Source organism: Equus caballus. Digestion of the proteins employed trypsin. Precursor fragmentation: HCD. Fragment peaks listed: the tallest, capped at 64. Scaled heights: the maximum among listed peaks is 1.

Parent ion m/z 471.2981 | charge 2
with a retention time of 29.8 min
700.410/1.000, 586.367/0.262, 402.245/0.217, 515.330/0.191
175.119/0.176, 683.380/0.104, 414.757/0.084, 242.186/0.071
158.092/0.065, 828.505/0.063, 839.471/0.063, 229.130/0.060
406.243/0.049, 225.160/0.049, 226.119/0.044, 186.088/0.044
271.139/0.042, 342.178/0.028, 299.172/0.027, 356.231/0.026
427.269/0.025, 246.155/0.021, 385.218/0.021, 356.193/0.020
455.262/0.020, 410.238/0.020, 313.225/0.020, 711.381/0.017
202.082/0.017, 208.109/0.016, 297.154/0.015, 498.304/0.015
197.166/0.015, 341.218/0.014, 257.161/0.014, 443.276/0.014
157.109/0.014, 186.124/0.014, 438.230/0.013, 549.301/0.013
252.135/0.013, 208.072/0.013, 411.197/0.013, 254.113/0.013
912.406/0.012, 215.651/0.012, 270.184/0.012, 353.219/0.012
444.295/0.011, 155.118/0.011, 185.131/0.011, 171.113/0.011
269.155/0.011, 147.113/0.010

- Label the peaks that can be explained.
  175.119: y1 +R | 246.155: y2 +A | 402.245: y4 +GV | 515.330: y5 +I | 586.367: y6 +A | 700.410: y7 +N | 828.505: y8 +K | 414.757: y8++ | 242.186: b2 +IK | 356.231: b3 +N | 427.269: b4 +A | 157.109: y1-H2O | 158.092: y1-NH3 | 229.130: y2-NH3 | 385.218: y4-NH3 | 498.304: y5-NH3 | 683.380: y7-NH3 | 406.243: y8-NH3++ | 225.160: b2-NH3 | 410.238: b4-NH3 | 171.113: internal-IG | 186.088: internal-NA | 299.172: internal-NAI | 341.218: internal-AIGV | 356.193: internal-NAIG

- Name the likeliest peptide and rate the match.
  IKNAIGVAR
Match probability: 99%
Also possible: n/a

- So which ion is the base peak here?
  Assignment for m/z 700.410: y7, i.e. the last 7 residues (NAIGVAR), charge 1+.

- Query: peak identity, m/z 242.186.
  mz=242.186; ion=b2; description=the first 2 residues (IK), charge 1+

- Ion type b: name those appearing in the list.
  b2, b3 and b4.